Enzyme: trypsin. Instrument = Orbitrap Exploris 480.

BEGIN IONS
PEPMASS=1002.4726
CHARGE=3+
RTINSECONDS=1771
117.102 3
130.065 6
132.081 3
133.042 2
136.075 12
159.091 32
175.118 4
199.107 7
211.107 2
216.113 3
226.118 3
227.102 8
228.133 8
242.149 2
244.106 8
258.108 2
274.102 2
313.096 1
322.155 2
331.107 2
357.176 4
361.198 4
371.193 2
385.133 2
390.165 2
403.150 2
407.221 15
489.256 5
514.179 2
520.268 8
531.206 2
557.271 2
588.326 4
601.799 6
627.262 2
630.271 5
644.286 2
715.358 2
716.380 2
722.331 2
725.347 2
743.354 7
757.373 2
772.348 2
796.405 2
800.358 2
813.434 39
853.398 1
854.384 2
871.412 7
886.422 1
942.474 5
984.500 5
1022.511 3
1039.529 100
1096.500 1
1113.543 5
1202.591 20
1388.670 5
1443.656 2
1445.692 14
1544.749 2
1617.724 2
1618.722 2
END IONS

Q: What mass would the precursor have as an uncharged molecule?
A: The expression (m/z − 1.00728) × 3 evaluates to 3004.396 Da.

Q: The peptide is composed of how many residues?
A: 25 residues in total.

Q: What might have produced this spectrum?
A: VQESGEIQLEC(+57.02)TSVGWYPEPQVQWR
Est. probability: 99%

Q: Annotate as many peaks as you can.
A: y8 at 1039.529; y6 at 813.434; immonium W at 159.091; y9 at 1202.591; y6^2 at 407.221; y11 at 1445.692; immonium Y at 136.075; internal-GW at 244.106; internal-PE at 227.102; b2 at 228.133; y8^2 at 520.268; b8 at 871.412; b7 at 743.354; internal-PE-CO at 199.107; y9^2 at 601.799; y3 at 489.256; b6 at 630.271; y7 at 942.474; b10 at 1113.543; b9 at 984.500; y10 at 1388.670; y4 at 588.326; y2 at 361.198; y1 at 175.118; b3 at 357.176; internal-GW-CO at 216.113; internal-PQ at 226.118; y8-NH3 at 1022.511; y6-NH3 at 796.405; b7-H2O at 725.347; y5 at 716.380; immonium C(cam) at 133.042; b2-NH3 at 211.107; internal-QE at 258.108; internal-YPE at 390.165; b8-NH3 at 854.384; internal-IQ at 242.149; a7 at 715.358; b15 13C at 1618.722; internal-EIQ at 371.193; y12 at 1544.749; internal-ESG at 274.102; b15 at 1617.724; b10-NH3 at 1096.500; b8-H2O at 853.398

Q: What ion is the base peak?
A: m/z 1039.529 corresponds to y8, i.e. the last 8 residues (PEPQVQWR), charge 1+.

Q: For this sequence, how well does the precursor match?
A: m/z calculated: 1002.4748. Resulting error: -2.2 ppm.

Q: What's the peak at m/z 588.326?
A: The ion observed at m/z 588.326 is y4. It represents the last 4 residues (VQWR), charge 1+.